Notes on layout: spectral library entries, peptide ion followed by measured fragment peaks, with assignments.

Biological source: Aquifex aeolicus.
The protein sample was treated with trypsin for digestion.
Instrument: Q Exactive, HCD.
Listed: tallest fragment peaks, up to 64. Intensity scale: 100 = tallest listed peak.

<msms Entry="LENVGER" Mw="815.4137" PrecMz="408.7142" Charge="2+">
<ms2>
  <peak mz="157.097" intensity="8"/>
  <peak mz="171.076" intensity="5"/>
  <peak mz="171.112" intensity="11"/>
  <peak mz="171.149" intensity="6"/>
  <peak mz="173.128" intensity="17"/>
  <peak mz="175.119" intensity="36" ann="y1"/>
  <peak mz="181.061" intensity="7"/>
  <peak mz="182.044" intensity="10"/>
  <peak mz="183.112" intensity="4"/>
  <peak mz="197.128" intensity="43"/>
  <peak mz="199.071" intensity="5"/>
  <peak mz="201.123" intensity="17"/>
  <peak mz="215.139" intensity="53" ann="a2"/>
  <peak mz="217.081" intensity="11"/>
  <peak mz="225.123" intensity="11" ann="b2-H2O"/>
  <peak mz="229.118" intensity="7"/>
  <peak mz="233.092" intensity="7"/>
  <peak mz="240.134" intensity="5"/>
  <peak mz="242.149" intensity="8"/>
  <peak mz="242.186" intensity="6"/>
  <peak mz="243.134" intensity="20" ann="b2"/>
  <peak mz="245.077" intensity="17"/>
  <peak mz="247.646" intensity="7"/>
  <peak mz="251.103" intensity="14"/>
  <peak mz="257.160" intensity="7"/>
  <peak mz="258.145" intensity="12"/>
  <peak mz="259.093" intensity="11"/>
  <peak mz="260.197" intensity="8"/>
  <peak mz="274.187" intensity="13"/>
  <peak mz="275.171" intensity="10"/>
  <peak mz="275.208" intensity="5"/>
  <peak mz="279.097" intensity="17"/>
  <peak mz="279.644" intensity="8"/>
  <peak mz="294.659" intensity="6"/>
  <peak mz="296.172" intensity="10"/>
  <peak mz="301.814" intensity="9"/>
  <peak mz="328.170" intensity="15"/>
  <peak mz="338.182" intensity="4"/>
  <peak mz="357.178" intensity="6" ann="b3"/>
  <peak mz="359.633" intensity="5"/>
  <peak mz="361.183" intensity="15" ann="y3"/>
  <peak mz="368.150" intensity="4"/>
  <peak mz="372.178" intensity="6"/>
  <peak mz="388.253" intensity="6"/>
  <peak mz="459.266" intensity="35"/>
  <peak mz="460.260" intensity="9"/>
  <peak mz="494.283" intensity="7"/>
  <peak mz="517.299" intensity="8"/>
  <peak mz="533.293" intensity="7"/>
  <peak mz="555.234" intensity="24"/>
  <peak mz="557.272" intensity="8" ann="y5-NH3"/>
  <peak mz="572.414" intensity="7"/>
  <peak mz="574.295" intensity="100" ann="y5"/>
  <peak mz="616.405" intensity="13"/>
  <peak mz="619.290" intensity="5"/>
  <peak mz="628.331" intensity="8"/>
  <peak mz="646.342" intensity="44"/>
  <peak mz="662.338" intensity="7"/>
  <peak mz="685.321" intensity="5" ann="y6-H2O"/>
  <peak mz="686.317" intensity="8" ann="y6-NH3"/>
  <peak mz="703.339" intensity="27" ann="y6"/>
  <peak mz="714.309" intensity="4"/>
  <peak mz="718.366" intensity="5"/>
  <peak mz="719.357" intensity="41"/>
</ms2>
</msms>
Estimated confidence: fairly confident, 95%

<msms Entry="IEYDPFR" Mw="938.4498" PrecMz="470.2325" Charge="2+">
<ms2>
  <peak mz="155.081" intensity="3"/>
  <peak mz="157.097" intensity="2"/>
  <peak mz="158.091" intensity="2" ann="y1-NH3"/>
  <peak mz="169.096" intensity="3"/>
  <peak mz="169.133" intensity="2"/>
  <peak mz="175.105" intensity="2"/>
  <peak mz="175.119" intensity="23" ann="y1"/>
  <peak mz="183.149" intensity="8"/>
  <peak mz="185.165" intensity="4"/>
  <peak mz="186.123" intensity="4"/>
  <peak mz="187.107" intensity="3"/>
  <peak mz="187.144" intensity="15"/>
  <peak mz="197.128" intensity="5"/>
  <peak mz="201.123" intensity="6"/>
  <peak mz="207.112" intensity="16"/>
  <peak mz="209.092" intensity="2"/>
  <peak mz="210.124" intensity="2"/>
  <peak mz="211.144" intensity="3"/>
  <peak mz="213.159" intensity="3"/>
  <peak mz="215.139" intensity="46" ann="a2"/>
  <peak mz="217.134" intensity="3" ann="internal-PF-CO"/>
  <peak mz="226.117" intensity="2"/>
  <peak mz="229.118" intensity="2"/>
  <peak mz="235.107" intensity="3"/>
  <peak mz="243.133" intensity="23" ann="b2"/>
  <peak mz="244.132" intensity="3"/>
  <peak mz="245.129" intensity="2" ann="internal-PF"/>
  <peak mz="247.108" intensity="2"/>
  <peak mz="253.093" intensity="3"/>
  <peak mz="260.197" intensity="2"/>
  <peak mz="261.154" intensity="8"/>
  <peak mz="275.102" intensity="2"/>
  <peak mz="322.187" intensity="3" ann="y2"/>
  <peak mz="325.188" intensity="3"/>
  <peak mz="371.238" intensity="3"/>
  <peak mz="374.240" intensity="2"/>
  <peak mz="402.212" intensity="8" ann="y3-NH3"/>
  <peak mz="419.240" intensity="100" ann="y3"/>
  <peak mz="421.716" intensity="3"/>
  <peak mz="422.218" intensity="3"/>
  <peak mz="479.235" intensity="8"/>
  <peak mz="534.267" intensity="6" ann="y4"/>
  <peak mz="549.266" intensity="3"/>
  <peak mz="564.326" intensity="2"/>
  <peak mz="575.330" intensity="6"/>
  <peak mz="586.299" intensity="2"/>
  <peak mz="586.803" intensity="3"/>
  <peak mz="591.295" intensity="4"/>
  <peak mz="592.321" intensity="3"/>
  <peak mz="697.329" intensity="47" ann="y5"/>
  <peak mz="704.372" intensity="7"/>
  <peak mz="726.436" intensity="2"/>
  <peak mz="753.413" intensity="4"/>
  <peak mz="788.438" intensity="3"/>
  <peak mz="807.455" intensity="2"/>
  <peak mz="808.363" intensity="4" ann="y6-H2O"/>
  <peak mz="809.379" intensity="2"/>
  <peak mz="826.371" intensity="38" ann="y6"/>
  <peak mz="842.429" intensity="7"/>
  <peak mz="843.443" intensity="3"/>
  <peak mz="857.481" intensity="3"/>
  <peak mz="956.464" intensity="4"/>
  <peak mz="957.452" intensity="8"/>
  <peak mz="960.471" intensity="2"/>
</ms2>
</msms>
Estimated confidence: confident, 99%

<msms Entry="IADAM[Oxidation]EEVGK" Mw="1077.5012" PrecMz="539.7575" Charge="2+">
<ms2>
  <peak mz="157.134" intensity="90" ann="a2"/>
  <peak mz="158.091" intensity="3"/>
  <peak mz="159.077" intensity="3"/>
  <peak mz="167.055" intensity="6"/>
  <peak mz="175.118" intensity="8"/>
  <peak mz="183.112" intensity="6"/>
  <peak mz="185.128" intensity="57" ann="b2"/>
  <peak mz="187.072" intensity="4"/>
  <peak mz="187.106" intensity="3" ann="y2-NH3"/>
  <peak mz="201.123" intensity="17"/>
  <peak mz="204.134" intensity="11" ann="y2"/>
  <peak mz="225.098" intensity="8"/>
  <peak mz="229.119" intensity="9"/>
  <peak mz="246.156" intensity="9"/>
  <peak mz="248.160" intensity="9"/>
  <peak mz="249.160" intensity="13"/>
  <peak mz="251.103" intensity="48"/>
  <peak mz="261.087" intensity="4"/>
  <peak mz="277.085" intensity="4"/>
  <peak mz="279.097" intensity="7"/>
  <peak mz="298.212" intensity="6"/>
  <peak mz="299.062" intensity="10"/>
  <peak mz="300.062" intensity="8"/>
  <peak mz="300.154" intensity="8" ann="b3"/>
  <peak mz="301.059" intensity="14"/>
  <peak mz="303.202" intensity="10" ann="y3"/>
  <peak mz="345.213" intensity="19"/>
  <peak mz="375.199" intensity="4"/>
  <peak mz="406.125" intensity="4" ann="internal-M[Oxidation]EE"/>
  <peak mz="418.036" intensity="5"/>
  <peak mz="428.288" intensity="8"/>
  <peak mz="461.246" intensity="7"/>
  <peak mz="463.149" intensity="4" ann="internal-DAM[Oxidation]E"/>
  <peak mz="482.733" intensity="5"/>
  <peak mz="504.241" intensity="9"/>
  <peak mz="507.274" intensity="5"/>
  <peak mz="530.267" intensity="4"/>
  <peak mz="551.270" intensity="12"/>
  <peak mz="561.291" intensity="9" ann="y5"/>
  <peak mz="592.193" intensity="3"/>
  <peak mz="618.283" intensity="38"/>
  <peak mz="626.395" intensity="3"/>
  <peak mz="650.334" intensity="4"/>
  <peak mz="663.226" intensity="4"/>
  <peak mz="671.370" intensity="8"/>
  <peak mz="674.383" intensity="10"/>
  <peak mz="708.323" intensity="9" ann="y6"/>
  <peak mz="715.362" intensity="7" ann="y7-CH4SO"/>
  <peak mz="723.342" intensity="3"/>
  <peak mz="733.338" intensity="4"/>
  <peak mz="737.366" intensity="16"/>
  <peak mz="748.288" intensity="3"/>
  <peak mz="764.321" intensity="4"/>
  <peak mz="779.365" intensity="11" ann="y7"/>
  <peak mz="781.347" intensity="76"/>
  <peak mz="800.416" intensity="22"/>
  <peak mz="801.409" intensity="8"/>
  <peak mz="830.390" intensity="22" ann="y8-CH4SO"/>
  <peak mz="850.454" intensity="9"/>
  <peak mz="853.452" intensity="4"/>
  <peak mz="894.416" intensity="100"/>
  <peak mz="901.427" intensity="20" ann="y9-CH4SO"/>
  <peak mz="965.421" intensity="35" ann="y9"/>
  <peak mz="1026.124" intensity="3"/>
</ms2>
</msms>
Estimated confidence: confident, 99%

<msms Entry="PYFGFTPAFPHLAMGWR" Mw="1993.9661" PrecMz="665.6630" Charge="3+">
<ms2>
  <peak mz="159.091" intensity="9" ann="imm(W)"/>
  <peak mz="169.097" intensity="25" ann="internal-PA"/>
  <peak mz="170.092" intensity="15"/>
  <peak mz="173.128" intensity="8"/>
  <peak mz="175.119" intensity="18" ann="y1"/>
  <peak mz="189.123" intensity="10"/>
  <peak mz="201.123" intensity="10"/>
  <peak mz="205.097" intensity="13" ann="internal-FG"/>
  <peak mz="218.096" intensity="13"/>
  <peak mz="233.128" intensity="100" ann="a2"/>
  <peak mz="233.164" intensity="7"/>
  <peak mz="235.118" intensity="9" ann="internal-PH"/>
  <peak mz="246.090" intensity="15"/>
  <peak mz="261.123" intensity="50" ann="b2"/>
  <peak mz="273.126" intensity="8"/>
  <peak mz="283.144" intensity="14"/>
  <peak mz="284.140" intensity="9"/>
  <peak mz="315.112" intensity="9"/>
  <peak mz="316.166" intensity="10" ann="internal-PAF"/>
  <peak mz="352.165" intensity="7" ann="internal-FGF"/>
  <peak mz="355.069" intensity="11"/>
  <peak mz="359.028" intensity="35"/>
  <peak mz="408.192" intensity="9" ann="b3"/>
  <peak mz="414.180" intensity="8"/>
  <peak mz="429.088" intensity="10"/>
  <peak mz="435.203" intensity="8"/>
  <peak mz="435.724" intensity="12" ann="y7^2"/>
  <peak mz="484.249" intensity="23" ann="y8^2"/>
  <peak mz="549.265" intensity="8" ann="y4"/>
  <peak mz="557.782" intensity="8" ann="y9^2"/>
  <peak mz="558.283" intensity="9" ann="y9^2 M+1"/>
  <peak mz="595.283" intensity="12"/>
  <peak mz="609.994" intensity="18"/>
  <peak mz="620.298" intensity="31" ann="y5"/>
  <peak mz="641.829" intensity="45" ann="y11^2"/>
  <peak mz="692.353" intensity="13" ann="y12^2"/>
  <peak mz="692.857" intensity="13" ann="y12^2 M+1"/>
  <peak mz="733.376" intensity="25" ann="y6"/>
  <peak mz="744.424" intensity="9"/>
  <peak mz="772.931" intensity="20"/>
  <peak mz="787.454" intensity="14"/>
  <peak mz="794.394" intensity="7" ann="y14^2"/>
  <peak mz="794.899" intensity="9" ann="y14^2 M+1"/>
  <peak mz="855.399" intensity="10"/>
  <peak mz="863.467" intensity="9"/>
  <peak mz="865.967" intensity="11"/>
  <peak mz="866.472" intensity="13"/>
  <peak mz="868.437" intensity="7"/>
  <peak mz="870.444" intensity="17" ann="y7"/>
  <peak mz="876.475" intensity="18"/>
  <peak mz="900.543" intensity="21"/>
  <peak mz="914.493" intensity="17"/>
  <peak mz="967.493" intensity="91" ann="y8"/>
  <peak mz="989.564" intensity="14"/>
  <peak mz="993.399" intensity="7"/>
  <peak mz="999.611" intensity="8"/>
  <peak mz="1086.642" intensity="23"/>
  <peak mz="1087.627" intensity="8"/>
  <peak mz="1114.563" intensity="18" ann="y9"/>
  <peak mz="1126.617" intensity="9"/>
  <peak mz="1185.595" intensity="9" ann="y10"/>
  <peak mz="1186.596" intensity="10" ann="y10 M+1"/>
  <peak mz="1282.650" intensity="62" ann="y11"/>
  <peak mz="1344.717" intensity="7"/>
</ms2>
</msms>
Estimated confidence: confident, 99%